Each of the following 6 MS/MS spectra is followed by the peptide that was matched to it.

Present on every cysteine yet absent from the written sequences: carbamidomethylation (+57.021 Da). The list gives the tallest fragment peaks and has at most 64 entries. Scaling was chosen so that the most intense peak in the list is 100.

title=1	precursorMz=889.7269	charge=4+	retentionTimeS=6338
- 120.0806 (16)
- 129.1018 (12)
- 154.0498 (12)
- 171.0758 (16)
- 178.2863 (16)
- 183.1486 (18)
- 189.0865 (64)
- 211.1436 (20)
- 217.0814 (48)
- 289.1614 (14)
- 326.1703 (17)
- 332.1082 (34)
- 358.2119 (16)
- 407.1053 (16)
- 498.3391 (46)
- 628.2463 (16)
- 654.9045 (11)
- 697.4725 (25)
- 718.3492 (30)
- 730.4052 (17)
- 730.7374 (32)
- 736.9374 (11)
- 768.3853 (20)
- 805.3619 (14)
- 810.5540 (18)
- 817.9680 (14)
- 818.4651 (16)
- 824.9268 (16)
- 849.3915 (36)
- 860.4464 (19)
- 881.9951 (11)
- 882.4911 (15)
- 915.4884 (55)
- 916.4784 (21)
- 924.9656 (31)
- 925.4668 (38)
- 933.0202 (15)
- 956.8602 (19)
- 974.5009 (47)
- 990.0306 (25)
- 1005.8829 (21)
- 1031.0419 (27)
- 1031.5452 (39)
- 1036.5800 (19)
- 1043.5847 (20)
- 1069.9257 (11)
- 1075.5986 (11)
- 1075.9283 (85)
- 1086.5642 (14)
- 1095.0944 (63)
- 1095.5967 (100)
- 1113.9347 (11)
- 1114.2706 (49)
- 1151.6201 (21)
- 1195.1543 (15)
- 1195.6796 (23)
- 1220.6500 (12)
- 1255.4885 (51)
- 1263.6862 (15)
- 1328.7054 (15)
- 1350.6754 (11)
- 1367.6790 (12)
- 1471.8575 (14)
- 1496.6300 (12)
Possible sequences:
1. SEDPLFVLEHSLPIDTQYYLEQQLAKPLLR (prob. 90%)
Intensity explained: 41% | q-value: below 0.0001 | Protein: DNA polymerase delta catalytic subunit (POLD1, P28340) | Protein's organism: Homo sapiens | Neutral mass: 3554.878 Da
Annotation: 1095.5967 = y18(2+) 13C, 189.0865 = a2, 1095.0944 = y18(2+), 217.0814 = b2, 498.3391 = y4, 332.1082 = b3, 730.7374 = y18(3+) 13C, 990.0306 = y16(2+), 697.4725 = y6, 810.5540 = y7, 730.4052 = y18(3+), 326.1703 = internal DPL, 120.0806 = Imm-F, 818.4651 = y13(2+) 13C, 358.2119 = internal PLF, 1195.1543 = y20(2+), 1263.6862 = y21(2+), 882.4911 = y14(2+) 13C, 817.9680 = y13(2+), 1471.8575 = y12, 1367.6790 = b12, 1075.5986 = y27(3+), 654.9045 = y11(2+), 881.9951 = y14(2+), 1113.9347 = y28(3+)

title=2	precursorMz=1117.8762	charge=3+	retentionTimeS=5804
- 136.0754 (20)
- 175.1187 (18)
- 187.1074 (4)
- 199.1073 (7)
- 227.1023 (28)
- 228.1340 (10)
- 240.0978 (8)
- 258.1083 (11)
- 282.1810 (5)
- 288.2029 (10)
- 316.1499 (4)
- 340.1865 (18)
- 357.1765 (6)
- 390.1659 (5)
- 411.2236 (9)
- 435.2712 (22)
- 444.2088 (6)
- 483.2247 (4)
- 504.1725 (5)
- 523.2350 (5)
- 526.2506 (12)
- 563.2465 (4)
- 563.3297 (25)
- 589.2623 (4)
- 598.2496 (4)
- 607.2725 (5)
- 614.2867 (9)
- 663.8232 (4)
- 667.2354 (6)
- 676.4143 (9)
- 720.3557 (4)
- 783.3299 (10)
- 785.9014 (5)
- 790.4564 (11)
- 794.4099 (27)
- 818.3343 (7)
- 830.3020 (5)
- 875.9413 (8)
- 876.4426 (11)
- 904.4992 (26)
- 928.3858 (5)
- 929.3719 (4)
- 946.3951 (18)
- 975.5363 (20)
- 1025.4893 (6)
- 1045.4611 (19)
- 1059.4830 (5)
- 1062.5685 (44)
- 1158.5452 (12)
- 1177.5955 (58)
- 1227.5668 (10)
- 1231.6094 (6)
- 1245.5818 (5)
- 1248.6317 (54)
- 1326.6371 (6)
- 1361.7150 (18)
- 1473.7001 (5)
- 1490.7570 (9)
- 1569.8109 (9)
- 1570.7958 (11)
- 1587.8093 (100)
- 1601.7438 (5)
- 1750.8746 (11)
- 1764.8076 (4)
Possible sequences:
1. VQGYDGYYVLSVEQYPELADSANNIQFLR (prob. 99%)
Intensity explained: 91% | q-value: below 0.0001 | Protein: Teneurin-3 (TENM3, Q9P273) | Protein's organism: Homo sapiens | Neutral mass: 3350.607 Da
Annotation: 1587.8093 = y14, 1177.5955 = y10, 1248.6317 = y11, 1062.5685 = y9, 227.1023 = internal PE, 794.4099 = y14(2+), 904.4992 = y7, 563.3297 = y4, 435.2712 = y3, 975.5363 = y8, 136.0754 = Imm-Y, 1045.4611 = b9, 175.1187 = y1, 340.1865 = internal PEL, 946.3951 = b8, 1361.7150 = y12, 1158.5452 = b10, 526.2506 = internal PELAD, 258.1083 = internal EQ, 876.4426 = y15(2+) 13C, 790.4564 = y6, 1570.7958 = y14-NH3, 1750.8746 = y15, 228.1340 = b2, 288.2029 = y2, 1227.5668 = b11-H2O, 783.3299 = b7, 1490.7570 = y13, 1569.8109 = y14-H2O, 676.4143 = y5, 411.2236 = internal PELA, 240.0978 = internal EQ-H2O, 875.9413 = y15(2+), 199.1073 = internal PE-CO, 1231.6094 = y11-NH3, 444.2088 = internal SVEQ, 357.1765 = internal VEQ, 1326.6371 = b12-H2O, 1473.7001 = b13, 390.1659 = internal YPE, 785.9014 = y14-NH3(2+), 1601.7438 = b14, 1245.5818 = b11, 928.3858 = b8-H2O, 563.2465 = b5, 929.3719 = b8-NH3, 316.1499 = internal SVE, 1764.8076 = b15, 187.1074 = internal SV, 483.2247 = internal GYYV

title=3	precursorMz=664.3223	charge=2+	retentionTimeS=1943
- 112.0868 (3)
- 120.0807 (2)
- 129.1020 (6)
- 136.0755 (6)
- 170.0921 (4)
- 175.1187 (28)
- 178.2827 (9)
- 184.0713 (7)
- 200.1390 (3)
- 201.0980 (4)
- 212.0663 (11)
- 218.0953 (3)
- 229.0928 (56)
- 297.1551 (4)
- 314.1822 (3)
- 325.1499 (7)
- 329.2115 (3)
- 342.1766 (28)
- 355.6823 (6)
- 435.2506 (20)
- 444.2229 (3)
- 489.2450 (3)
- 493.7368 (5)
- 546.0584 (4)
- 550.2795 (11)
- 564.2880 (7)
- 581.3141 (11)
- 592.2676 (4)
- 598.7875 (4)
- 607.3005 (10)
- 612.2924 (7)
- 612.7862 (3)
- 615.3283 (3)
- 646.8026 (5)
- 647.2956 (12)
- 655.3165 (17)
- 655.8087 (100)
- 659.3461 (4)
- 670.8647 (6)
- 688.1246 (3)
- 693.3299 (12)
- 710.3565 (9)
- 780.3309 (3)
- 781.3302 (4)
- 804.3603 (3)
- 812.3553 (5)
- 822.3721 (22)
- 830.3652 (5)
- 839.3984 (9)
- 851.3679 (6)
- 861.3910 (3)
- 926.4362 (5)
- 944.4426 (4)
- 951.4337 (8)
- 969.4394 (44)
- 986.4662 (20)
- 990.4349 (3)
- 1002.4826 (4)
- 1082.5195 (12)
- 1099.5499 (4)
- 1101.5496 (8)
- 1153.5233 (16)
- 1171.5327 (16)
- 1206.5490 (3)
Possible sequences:
1. NNIFEESYRR (prob. 99%)
Intensity explained: 71% | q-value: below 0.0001 | Protein: E3 ubiquitin-protein ligase NEDD4-like (NEDD4L, Q96PU5) | Protein's organism: Homo sapiens | Neutral mass: 1326.630 Da
Annotation: 655.8087 = p-NH3(2+), 229.0928 = b2, 969.4394 = y7-NH3, 175.1187 = y1, 342.1766 = b3, 822.3721 = y6-NH3, 986.4662 = y7, 655.3165 = p-H2O(2+), 1153.5233 = b9, 693.3299 = y5-NH3, 1082.5195 = y8-NH3, 212.0663 = b2-NH3, 581.3141 = y4, 550.2795 = y8(2+), 607.3005 = y9(2+), 839.3984 = y6, 710.3565 = y5, 564.2880 = y4-NH3, 325.1499 = b3-NH3, 136.0755 = Imm-Y, 355.6823 = y5(2+), 493.7368 = y7(2+), 1099.5499 = y8, 598.7875 = y9-NH3(2+), 201.0980 = a2, 489.2450 = b4, 112.0868 = Imm-R-NH3, 314.1822 = a3, 120.0807 = Imm-F

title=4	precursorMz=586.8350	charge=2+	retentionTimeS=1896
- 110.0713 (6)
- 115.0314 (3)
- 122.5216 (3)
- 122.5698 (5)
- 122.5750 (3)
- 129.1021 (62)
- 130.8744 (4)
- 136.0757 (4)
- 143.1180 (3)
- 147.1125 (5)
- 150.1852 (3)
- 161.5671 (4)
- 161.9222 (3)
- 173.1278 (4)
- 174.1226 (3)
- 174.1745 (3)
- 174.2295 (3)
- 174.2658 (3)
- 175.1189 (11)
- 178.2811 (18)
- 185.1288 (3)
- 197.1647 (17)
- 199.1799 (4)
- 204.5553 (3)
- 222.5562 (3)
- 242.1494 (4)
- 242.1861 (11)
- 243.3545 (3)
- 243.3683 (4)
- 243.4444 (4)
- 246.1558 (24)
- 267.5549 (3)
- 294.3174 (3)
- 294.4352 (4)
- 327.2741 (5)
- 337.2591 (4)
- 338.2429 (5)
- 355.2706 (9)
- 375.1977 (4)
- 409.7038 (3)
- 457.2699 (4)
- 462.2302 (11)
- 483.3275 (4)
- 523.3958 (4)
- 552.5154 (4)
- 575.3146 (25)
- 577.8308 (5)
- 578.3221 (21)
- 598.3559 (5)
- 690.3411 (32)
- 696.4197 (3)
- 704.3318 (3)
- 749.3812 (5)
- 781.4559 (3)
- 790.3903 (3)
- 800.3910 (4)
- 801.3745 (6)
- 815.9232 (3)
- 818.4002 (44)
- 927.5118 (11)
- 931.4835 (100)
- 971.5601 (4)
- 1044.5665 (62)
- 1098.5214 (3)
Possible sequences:
1. KLLQDISEAR (prob. 99%)
Intensity explained: 64% | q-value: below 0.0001 | Protein: E3 ubiquitin-protein ligase RNF213 (RNF213, Q63HN8) | Protein's organism: Homo sapiens | Neutral mass: 1171.655 Da
Annotation: 931.4835 = y8, 1044.5665 = y9, 818.4002 = y7, 690.3411 = y6, 575.3146 = y5, 246.1558 = y2, 578.3221 = p-NH3(2+), 462.2302 = y4, 927.5118 = b8, 175.1189 = y1, 242.1861 = b2, 355.2706 = b3, 801.3745 = y7-NH3, 577.8308 = p-H2O(2+), 598.3559 = b5, 327.2741 = a3, 338.2429 = b3-NH3, 337.2591 = b3-H2O, 375.1977 = y3, 242.1494 = internal LQ, 800.3910 = y7-H2O, 483.3275 = b4, 409.7038 = y7(2+)

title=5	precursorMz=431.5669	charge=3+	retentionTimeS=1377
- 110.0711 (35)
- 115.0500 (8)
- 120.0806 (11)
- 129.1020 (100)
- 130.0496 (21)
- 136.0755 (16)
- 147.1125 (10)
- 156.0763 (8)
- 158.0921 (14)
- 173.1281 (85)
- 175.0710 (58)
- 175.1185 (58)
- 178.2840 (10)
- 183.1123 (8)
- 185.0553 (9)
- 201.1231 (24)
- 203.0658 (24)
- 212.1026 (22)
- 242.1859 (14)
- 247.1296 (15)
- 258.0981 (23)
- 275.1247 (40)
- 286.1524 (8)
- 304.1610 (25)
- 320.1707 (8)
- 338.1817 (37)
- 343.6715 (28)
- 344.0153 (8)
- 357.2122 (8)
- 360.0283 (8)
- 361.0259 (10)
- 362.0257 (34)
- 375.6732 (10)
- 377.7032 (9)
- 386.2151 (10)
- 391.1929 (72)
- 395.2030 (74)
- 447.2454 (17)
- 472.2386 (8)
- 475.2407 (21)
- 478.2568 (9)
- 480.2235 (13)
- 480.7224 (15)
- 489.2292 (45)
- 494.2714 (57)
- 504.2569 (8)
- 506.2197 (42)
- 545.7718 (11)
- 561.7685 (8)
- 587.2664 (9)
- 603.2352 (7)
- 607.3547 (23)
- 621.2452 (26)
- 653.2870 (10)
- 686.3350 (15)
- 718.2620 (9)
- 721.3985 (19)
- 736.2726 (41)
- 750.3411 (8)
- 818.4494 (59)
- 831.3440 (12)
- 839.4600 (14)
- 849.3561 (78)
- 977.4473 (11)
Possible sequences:
1. SLHHPNIVGYR (prob. 99%)
Intensity explained: 39% | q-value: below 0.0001 | Protein: Lymphokine-activated killer T-cell-originated protein kinase (PBK, Q96KB5) | Protein's organism: Homo sapiens | Neutral mass: 1291.679 Da
Annotation: 173.1281 = a2, 395.2030 = y3, 818.4494 = y7, 175.1185 = y1, 494.2714 = y4, 338.1817 = b3, 110.0711 = Imm-H, 343.6715 = b6(2+), 201.1231 = b2, 607.3547 = y5, 475.2407 = b4, 721.3985 = y6, 447.2454 = a4, 136.0755 = Imm-Y, 686.3350 = b6, 158.0921 = y1-NH3, 478.2568 = b9(2+), 320.1707 = b3-H2O, 183.1123 = b2-H2O

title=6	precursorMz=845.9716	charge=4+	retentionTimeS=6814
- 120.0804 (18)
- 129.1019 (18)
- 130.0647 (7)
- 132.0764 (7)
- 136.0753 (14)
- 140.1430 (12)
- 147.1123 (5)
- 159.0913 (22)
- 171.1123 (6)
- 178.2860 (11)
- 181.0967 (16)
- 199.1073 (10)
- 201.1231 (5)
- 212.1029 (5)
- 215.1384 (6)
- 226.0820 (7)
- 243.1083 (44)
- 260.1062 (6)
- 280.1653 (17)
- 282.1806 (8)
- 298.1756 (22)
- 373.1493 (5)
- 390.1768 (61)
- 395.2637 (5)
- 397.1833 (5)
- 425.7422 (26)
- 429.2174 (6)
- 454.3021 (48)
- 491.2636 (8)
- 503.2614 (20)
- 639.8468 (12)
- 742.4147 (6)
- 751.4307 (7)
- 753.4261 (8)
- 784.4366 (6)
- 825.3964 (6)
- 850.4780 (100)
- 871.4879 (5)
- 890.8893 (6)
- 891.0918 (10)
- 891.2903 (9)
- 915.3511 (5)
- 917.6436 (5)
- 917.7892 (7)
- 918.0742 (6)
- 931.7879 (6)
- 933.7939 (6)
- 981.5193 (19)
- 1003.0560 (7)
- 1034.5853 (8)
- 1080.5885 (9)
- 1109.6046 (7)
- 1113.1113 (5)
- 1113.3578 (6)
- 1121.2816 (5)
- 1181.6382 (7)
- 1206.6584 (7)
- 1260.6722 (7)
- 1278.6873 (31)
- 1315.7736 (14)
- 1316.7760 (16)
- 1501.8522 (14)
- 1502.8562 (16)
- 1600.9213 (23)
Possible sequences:
1. NQFLPALITAVLTNHLAWVPTVMPNGQPPIK (prob. 90%)
Intensity explained: 69% | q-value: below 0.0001 | Protein: Folliculin-interacting protein 1 (FNIP1, Q8TF40) | Protein's organism: Homo sapiens | Neutral mass: 3379.857 Da
Annotation: 850.4780 = y8, 390.1768 = b3, 454.3021 = y4, 243.1083 = b2, 1278.6873 = y12, 425.7422 = y8(2+), 298.1756 = internal VPT, 159.0913 = Imm-W, 503.2614 = b4, 981.5193 = y9, 120.0804 = Imm-F, 129.1019 = y1-H2O, 280.1653 = internal VPT-H2O, 181.0967 = internal PT-H2O, 639.8468 = y12(2+), 199.1073 = internal PT, 1080.5885 = y10, 282.1806 = internal LPA, 753.4261 = y7, 491.2636 = y9(2+), 226.0820 = b2-NH3, 1181.6382 = y11, 1260.6722 = y12-H2O, 429.2174 = internal PTVM, 171.1123 = internal AV, 215.1384 = internal IT, 784.4366 = b7, 147.1123 = y1, 201.1231 = internal TV, 397.1833 = internal PNGQ, 212.1029 = internal PN, 373.1493 = b3-NH3, 395.2637 = internal LPAL

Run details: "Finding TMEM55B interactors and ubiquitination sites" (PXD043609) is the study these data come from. Sample source (organism): Homo sapiens. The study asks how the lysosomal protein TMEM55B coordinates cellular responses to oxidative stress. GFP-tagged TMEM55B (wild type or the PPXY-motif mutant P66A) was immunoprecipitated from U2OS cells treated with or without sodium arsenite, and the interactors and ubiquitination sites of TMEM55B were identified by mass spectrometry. Recorded for this sample: strain: U2OS; material: cells; genotype: overexpression of TMEM55B-GFP; extract: GFP immunoprecipitation, gel bands. The protein sample was treated with trypsin for digestion. Instrument: Orbitrap Fusion Lumos; fragmentation: HCD.